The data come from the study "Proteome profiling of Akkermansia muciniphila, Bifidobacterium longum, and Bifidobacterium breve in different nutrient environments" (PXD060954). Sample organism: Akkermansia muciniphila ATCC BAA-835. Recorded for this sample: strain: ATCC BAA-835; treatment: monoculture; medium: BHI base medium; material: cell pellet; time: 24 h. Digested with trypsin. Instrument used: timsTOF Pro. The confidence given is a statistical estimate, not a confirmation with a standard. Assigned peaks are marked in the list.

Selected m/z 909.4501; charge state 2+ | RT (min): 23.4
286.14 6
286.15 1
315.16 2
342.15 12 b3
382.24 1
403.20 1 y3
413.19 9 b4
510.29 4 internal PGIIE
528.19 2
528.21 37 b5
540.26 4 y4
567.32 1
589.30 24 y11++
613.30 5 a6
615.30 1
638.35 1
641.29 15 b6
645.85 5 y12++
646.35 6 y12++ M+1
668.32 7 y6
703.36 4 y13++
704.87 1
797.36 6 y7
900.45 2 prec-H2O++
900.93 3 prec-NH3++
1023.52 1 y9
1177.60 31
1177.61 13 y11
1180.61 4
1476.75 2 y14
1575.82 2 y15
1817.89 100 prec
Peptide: C[+39.9949]VVADIPGIIEGAHNNR (prob. 75%)
Measured neutral mass: 1816.886 Da